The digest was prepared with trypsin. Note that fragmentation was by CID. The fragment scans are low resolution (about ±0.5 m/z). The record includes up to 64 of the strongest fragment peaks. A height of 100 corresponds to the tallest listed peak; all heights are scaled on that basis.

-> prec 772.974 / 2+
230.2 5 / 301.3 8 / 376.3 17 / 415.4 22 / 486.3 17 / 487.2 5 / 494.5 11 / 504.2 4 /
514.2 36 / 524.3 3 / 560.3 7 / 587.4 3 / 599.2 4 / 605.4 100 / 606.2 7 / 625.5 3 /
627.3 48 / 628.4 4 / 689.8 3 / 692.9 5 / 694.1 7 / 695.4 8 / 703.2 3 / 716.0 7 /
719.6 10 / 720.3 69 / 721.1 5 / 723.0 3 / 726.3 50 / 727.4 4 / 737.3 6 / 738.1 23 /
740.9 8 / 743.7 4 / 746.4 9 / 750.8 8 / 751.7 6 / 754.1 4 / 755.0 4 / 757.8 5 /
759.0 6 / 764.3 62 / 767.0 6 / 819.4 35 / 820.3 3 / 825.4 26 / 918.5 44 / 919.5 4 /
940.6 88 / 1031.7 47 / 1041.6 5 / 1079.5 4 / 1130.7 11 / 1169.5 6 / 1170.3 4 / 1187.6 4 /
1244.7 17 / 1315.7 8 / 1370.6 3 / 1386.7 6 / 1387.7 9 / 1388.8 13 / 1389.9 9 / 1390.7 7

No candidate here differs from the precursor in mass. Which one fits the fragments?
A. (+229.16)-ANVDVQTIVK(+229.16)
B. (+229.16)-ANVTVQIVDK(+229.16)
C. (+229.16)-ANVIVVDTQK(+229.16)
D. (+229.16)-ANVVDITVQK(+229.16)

It is C, (+229.16)-ANVIVVDTQK(+229.16). Matched b and y fragment ions: 9 for A, 9 for B, 18 for C and 10 for D.

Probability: 99%
Interpreted peaks:
ion	m/z
b1	301.3
y1	376.3
a3 or y2-H2O	486.3
y2	504.2
b3	514.2
y3	605.4
y3 13C	606.2
b4	627.3
b4 13C	628.4
y4	720.3
y4 13C	721.1
b5	726.3
b5 13C	727.4
precursor-H2O 2+	764.3
y5	819.4
y5 13C	820.3
b6	825.4
y6	918.5
y6 13C	919.5
b7	940.6
y7	1031.7
b8	1041.6
y8	1130.7
b9	1169.5
b9 13C	1170.3
y9	1244.7